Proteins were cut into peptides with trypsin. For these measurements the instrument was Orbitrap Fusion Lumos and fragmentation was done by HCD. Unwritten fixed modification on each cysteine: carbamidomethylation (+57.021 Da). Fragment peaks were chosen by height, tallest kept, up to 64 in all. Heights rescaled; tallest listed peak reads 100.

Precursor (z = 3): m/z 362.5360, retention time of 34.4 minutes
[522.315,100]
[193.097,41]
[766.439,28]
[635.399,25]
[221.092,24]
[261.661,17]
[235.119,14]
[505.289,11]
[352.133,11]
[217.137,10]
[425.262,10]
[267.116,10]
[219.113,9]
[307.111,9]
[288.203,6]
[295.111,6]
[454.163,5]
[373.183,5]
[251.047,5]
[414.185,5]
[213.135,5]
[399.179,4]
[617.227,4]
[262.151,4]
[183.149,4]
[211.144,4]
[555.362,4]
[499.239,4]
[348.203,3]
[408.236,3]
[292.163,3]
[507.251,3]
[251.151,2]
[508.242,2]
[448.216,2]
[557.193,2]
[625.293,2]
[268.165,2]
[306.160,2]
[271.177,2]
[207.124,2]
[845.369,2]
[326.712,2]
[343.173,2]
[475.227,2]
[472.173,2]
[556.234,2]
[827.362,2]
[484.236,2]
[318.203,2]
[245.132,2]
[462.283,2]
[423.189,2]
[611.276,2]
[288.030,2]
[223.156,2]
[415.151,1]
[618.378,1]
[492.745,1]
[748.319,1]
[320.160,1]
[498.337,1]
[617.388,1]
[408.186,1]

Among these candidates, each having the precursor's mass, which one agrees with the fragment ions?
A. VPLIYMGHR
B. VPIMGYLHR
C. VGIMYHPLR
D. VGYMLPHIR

(D)
In terms of matched b and y ions, the counts are 0 for A, 2 for B, 3 for C and 9 for D.

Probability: 99%
Explained peaks:
| m/z | ion |
|---|---|
| 288.203 | y2 |
| 425.262 | y3 |
| 213.135 | y3++ |
| 522.315 | y4 |
| 261.661 | y4++ |
| 635.399 | y5 |
| 318.203 | y5++ |
| 766.439 | y6 |
| 320.160 | b3 |
| 271.177 | y2-NH3 |
| 408.236 | y3-NH3 |
| 505.289 | y4-NH3 |
| 618.378 | y5-NH3 |
| 292.163 | a3 |
| 183.149 | int(LP-CO) |
| 193.097 | int(GY-CO) |
| 207.124 | int(PH-CO) |
| 211.144 | int(LP) |
| 217.137 | int(ML-CO) |
| 221.092 | int(GY) |
| 223.156 | int(HI-CO) |
| 235.119 | int(PH) |
| 245.132 | int(ML) |
| 251.151 | int(HI) |
| 267.116 | int(YM-CO) |
| 295.111 | int(YM) |
| 348.203 | int(LPH) |
| 352.133 | int(GYM) |